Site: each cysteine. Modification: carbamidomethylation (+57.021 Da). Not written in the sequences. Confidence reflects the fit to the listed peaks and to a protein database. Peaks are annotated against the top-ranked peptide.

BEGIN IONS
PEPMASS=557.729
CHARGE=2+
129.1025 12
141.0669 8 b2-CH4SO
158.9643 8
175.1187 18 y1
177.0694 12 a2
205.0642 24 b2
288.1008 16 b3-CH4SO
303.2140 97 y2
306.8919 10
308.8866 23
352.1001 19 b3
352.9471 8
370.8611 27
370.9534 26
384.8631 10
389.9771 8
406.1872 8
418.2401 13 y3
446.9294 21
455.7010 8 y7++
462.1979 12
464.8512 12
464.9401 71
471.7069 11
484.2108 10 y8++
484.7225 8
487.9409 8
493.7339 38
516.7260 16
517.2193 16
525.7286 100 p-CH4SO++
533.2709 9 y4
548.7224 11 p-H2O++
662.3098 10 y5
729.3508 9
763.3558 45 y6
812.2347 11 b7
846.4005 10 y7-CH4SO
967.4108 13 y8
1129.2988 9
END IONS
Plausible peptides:
* M(+15.99)GM(+15.99)TEDDKR, confident
Modified residues: oxidation on M1 and oxidation on M3 | Molecular formula: C41H71N13O19S2 | Backbone bonds with an ion: 8 of 8

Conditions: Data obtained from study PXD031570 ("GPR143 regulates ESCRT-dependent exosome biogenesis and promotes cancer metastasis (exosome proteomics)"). The sample derives from Homo sapiens. Conditions of this sample: strain: MCF7; material: exosomes. Mass spectrometer used: Q Exactive.